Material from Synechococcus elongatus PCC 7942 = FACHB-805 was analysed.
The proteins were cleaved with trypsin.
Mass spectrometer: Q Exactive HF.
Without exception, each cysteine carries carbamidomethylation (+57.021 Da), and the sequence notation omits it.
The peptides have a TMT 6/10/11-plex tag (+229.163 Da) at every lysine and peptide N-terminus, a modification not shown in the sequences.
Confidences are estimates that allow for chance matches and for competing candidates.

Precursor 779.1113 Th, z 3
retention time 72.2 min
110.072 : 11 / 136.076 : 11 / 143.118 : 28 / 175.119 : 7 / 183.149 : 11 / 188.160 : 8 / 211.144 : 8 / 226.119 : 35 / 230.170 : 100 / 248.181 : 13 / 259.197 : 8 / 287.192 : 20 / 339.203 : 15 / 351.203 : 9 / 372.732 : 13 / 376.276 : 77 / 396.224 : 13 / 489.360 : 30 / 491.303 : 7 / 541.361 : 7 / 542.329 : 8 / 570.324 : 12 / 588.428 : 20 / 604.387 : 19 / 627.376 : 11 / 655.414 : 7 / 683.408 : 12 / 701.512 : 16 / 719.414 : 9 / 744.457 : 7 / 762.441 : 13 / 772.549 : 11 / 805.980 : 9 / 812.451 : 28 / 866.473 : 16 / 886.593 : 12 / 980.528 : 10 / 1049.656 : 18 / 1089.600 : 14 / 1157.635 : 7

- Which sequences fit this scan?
  GPWLEPLRGPNGLDLDK, probability 99%

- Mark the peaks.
  tag ion 230.17
a1 259.20
b1 287.19
y4-H2O++ 351.20
y1 376.28
y2 491.30
a3 542.33
b3 570.32
y3 604.39
a4 655.41
b4 683.41
y4 719.41
y12++ 762.44
b5 812.45
b14++ 866.47
b16++ 980.53
y9 1157.64